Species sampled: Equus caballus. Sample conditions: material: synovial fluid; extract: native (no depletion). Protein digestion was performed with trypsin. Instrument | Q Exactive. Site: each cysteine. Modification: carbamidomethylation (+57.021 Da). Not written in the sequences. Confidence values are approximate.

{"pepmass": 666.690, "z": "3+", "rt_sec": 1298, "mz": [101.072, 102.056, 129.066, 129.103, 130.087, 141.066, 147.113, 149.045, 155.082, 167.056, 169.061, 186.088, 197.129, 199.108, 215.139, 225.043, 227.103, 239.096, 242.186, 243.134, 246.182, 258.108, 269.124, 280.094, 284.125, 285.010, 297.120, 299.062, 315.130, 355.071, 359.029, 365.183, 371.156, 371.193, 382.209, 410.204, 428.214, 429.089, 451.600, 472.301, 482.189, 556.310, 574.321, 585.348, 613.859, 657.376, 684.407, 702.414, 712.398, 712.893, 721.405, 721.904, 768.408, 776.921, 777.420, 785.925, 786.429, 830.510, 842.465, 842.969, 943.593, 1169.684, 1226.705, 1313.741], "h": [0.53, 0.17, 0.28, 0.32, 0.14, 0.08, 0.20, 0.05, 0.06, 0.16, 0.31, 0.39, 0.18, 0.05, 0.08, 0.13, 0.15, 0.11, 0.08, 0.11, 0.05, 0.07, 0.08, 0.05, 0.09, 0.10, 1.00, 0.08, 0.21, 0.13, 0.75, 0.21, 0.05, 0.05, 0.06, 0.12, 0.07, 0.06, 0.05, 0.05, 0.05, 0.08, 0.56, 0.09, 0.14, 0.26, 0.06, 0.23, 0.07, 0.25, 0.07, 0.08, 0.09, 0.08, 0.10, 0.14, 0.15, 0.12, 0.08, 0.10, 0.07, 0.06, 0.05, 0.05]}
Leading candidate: EGQLEQSGPELKKPGSSVK
Assignment confidence: confident
Lower-ranked matches: none found
Modified residues: none; Molecular formula: C85H144N24O31; Bonds covered: 12 of 18; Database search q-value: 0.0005; Species: Equus caballus; Neutral mass: 1997.048 Da; Peptide ends: one end was not made by the enzyme; Order taken from the database: E1-Q3, P9-E10, P14-S17
Labelled peaks:
* 101.07 = immonium Q
* 102.06 = a1
* 129.10 = y1-H2O
* 130.09 = y1-NH3
* 147.11 = y1
* 155.08 = int(GP)
* 169.06 = b2-H2O
* 186.09 = int(GQ)
* 199.11 = int(PE-CO)
* 215.14 = int(LE-CO)
* 227.10 = int(PE)
* 242.19 = int(LK)
* 243.13 = int(LE)
* 246.18 = y2
* 258.11 = int(EQ)
* 284.13 = int(GPE)
* 297.12 = b3-H2O
* 315.13 = b3
* 371.16 = int(SGPE)
* 371.19 = int(QLE)
* 410.20 = b4-H2O
* 428.21 = b4
* 472.30 = y9 2+
* 556.31 = y6-H2O
* 574.32 = y6
* 585.35 = y11 2+
* 613.86 = y12 2+
* 657.38 = y13 2+
* 684.41 = y7-H2O
* 702.41 = y7
* 712.40 = y14-H2O 2+
* 712.89 = y14-NH3 2+
* 721.41 = y14 2+
* 721.90 = y14 2+ 13C
* 776.92 = y15-H2O 2+
* 777.42 = y15-NH3 2+
* 785.93 = y15 2+
* 786.43 = y15 2+ 13C
* 830.51 = y8
* 842.47 = y16 2+
* 842.97 = y16 2+ 13C
* 943.59 = y9
* 1169.68 = y11
* 1226.71 = y12
* 1313.74 = y13